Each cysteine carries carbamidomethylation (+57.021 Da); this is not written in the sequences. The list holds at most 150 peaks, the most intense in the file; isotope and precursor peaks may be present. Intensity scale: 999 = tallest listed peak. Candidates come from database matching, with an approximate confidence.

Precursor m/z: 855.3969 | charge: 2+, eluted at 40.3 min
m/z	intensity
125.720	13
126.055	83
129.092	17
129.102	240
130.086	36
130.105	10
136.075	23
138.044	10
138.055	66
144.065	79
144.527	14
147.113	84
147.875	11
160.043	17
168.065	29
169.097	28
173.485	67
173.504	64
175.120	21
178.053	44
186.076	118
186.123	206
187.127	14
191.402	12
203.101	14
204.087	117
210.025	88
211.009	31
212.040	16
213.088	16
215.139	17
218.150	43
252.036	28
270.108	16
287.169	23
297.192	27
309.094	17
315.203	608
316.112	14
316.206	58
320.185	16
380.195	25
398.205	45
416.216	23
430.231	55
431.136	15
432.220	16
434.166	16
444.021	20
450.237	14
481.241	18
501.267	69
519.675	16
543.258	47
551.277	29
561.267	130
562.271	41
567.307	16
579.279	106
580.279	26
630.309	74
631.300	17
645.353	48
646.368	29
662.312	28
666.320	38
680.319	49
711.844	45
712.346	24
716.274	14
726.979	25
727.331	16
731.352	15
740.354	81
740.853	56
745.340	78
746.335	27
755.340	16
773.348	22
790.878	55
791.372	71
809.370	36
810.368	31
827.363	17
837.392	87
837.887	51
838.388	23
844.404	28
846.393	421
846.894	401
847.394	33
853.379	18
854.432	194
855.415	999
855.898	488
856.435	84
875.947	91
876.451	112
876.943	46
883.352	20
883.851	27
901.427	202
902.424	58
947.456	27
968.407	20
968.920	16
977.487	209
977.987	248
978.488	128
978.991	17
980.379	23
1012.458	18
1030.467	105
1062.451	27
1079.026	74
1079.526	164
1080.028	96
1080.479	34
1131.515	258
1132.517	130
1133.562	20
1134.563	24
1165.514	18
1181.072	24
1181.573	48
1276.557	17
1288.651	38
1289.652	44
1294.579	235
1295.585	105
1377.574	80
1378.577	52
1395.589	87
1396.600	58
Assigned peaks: 129.102 y1-H2O, 130.086 y1-NH3, 130.105 y1-H2O iso1, 136.075 immonium Y, 147.113 y1, 169.097 internal PA, 186.123 internal GK, 187.127 internal GK iso1, 203.101 a2, 213.088 b2-H2O, 218.150 y2, 270.108 b3-H2O, 287.169 internal TGK, 297.192 y3-H2O, 315.203 y3, 316.112 internal DEA, 316.206 y3 iso1, 398.205 b4-H2O, 416.216 b4, 430.231 y4, 450.237 internal TGKY, 501.267 y5, 561.267 b5-H2O, 562.271 b5-H2O iso1, 579.279 b5, 580.279 b5 iso1, 630.309 y6, 662.312 b6-H2O, 680.319 b6, 711.844 y13(2+), 712.346 y13(2+) iso1, 727.331 y7-H2O, 731.352 y14-H2O(2+), 740.354 y14(2+), 740.853 y14(2+) iso1, 745.340 y7, 773.348 b15-H2O(2+), 790.878 y15(2+), 809.370 b7, 810.368 b7 iso1, 844.404 y8, 846.393 precursor-H2O(2+), 846.894 precursor-H2O(2+) iso1, 847.394 precursor-H2O(2+) iso2, 901.427 y9, 902.424 y9 iso1, 947.456 b9-H2O, 1012.458 y10-H2O, 1030.467 y10, 1080.479 b10, 1131.515 y11, 1132.517 y11 iso1, 1276.557 y12-H2O, 1294.579 y12, 1295.585 y12 iso1, 1377.574 b13-H2O, 1378.577 b13-H2O iso1, 1395.589 b13, 1396.600 b13 iso1
Interpretation: ETGKYTEGVDEADPAK - 0.99
Calculated mass: 1708.7792 Da | Precursor error: +0.0 ppm | Intensity explained: 50% | Cleavages seen: 15 of 15 | Source protein: Interferon regulatory factor 5 (Irf5, P56477) | Organism: Mus musculus | Observed mass: 1708.779 Da | Order not shown by the fragments: none

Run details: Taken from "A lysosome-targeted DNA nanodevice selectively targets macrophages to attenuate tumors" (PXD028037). The analysed material came from Mus musculus. Proteins were proteolysed with trypsin. Spectra from Orbitrap Fusion Lumos, fragmentation method HCD.